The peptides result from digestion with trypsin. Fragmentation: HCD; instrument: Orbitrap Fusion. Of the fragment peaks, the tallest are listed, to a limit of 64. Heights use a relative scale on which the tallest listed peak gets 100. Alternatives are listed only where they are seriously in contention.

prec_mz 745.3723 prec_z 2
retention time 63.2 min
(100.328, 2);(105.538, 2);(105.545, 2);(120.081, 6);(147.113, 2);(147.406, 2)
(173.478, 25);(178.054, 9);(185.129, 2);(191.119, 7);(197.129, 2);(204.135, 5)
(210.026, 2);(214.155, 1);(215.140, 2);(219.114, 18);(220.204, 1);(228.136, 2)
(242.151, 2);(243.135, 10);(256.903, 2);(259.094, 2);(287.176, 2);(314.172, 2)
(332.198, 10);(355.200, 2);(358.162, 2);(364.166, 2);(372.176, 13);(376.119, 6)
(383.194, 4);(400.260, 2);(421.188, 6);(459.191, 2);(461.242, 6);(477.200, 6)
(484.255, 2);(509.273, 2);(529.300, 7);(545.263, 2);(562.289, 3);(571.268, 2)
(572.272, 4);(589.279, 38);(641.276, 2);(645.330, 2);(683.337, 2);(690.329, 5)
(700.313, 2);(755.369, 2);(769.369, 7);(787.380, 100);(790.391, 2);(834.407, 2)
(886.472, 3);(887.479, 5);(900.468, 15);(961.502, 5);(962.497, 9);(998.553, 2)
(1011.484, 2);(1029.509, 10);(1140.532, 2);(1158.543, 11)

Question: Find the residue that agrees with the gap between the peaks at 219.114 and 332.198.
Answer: The gap is 113.084, which matches leucine or isoleucine (L/I), residue mass 113.084.

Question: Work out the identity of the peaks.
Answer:
m/z 147.113: y1
m/z 364.166: y3
m/z 421.188: y4
m/z 589.279: y6
m/z 690.329: y7
m/z 787.380: y8
m/z 900.468: y9
m/z 1029.509: y10
m/z 1158.543: y11
m/z 219.114: b2
m/z 332.198: b3
m/z 461.242: b4
m/z 769.369: y8-H2O
m/z 1140.532: y11-H2O
m/z 571.268: y11-NH3 2+
m/z 572.272: b5-H2O
m/z 191.119: a2
m/z 185.129: internal AL
m/z 215.140: internal LE-CO
m/z 243.135: internal LE
m/z 259.094: internal EE
m/z 314.172: internal ALE
m/z 372.176: internal LEE
m/z 120.081: imm(F)

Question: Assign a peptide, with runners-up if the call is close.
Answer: {"FALEEIPTPAGGC[+57.0215]K": "99%"}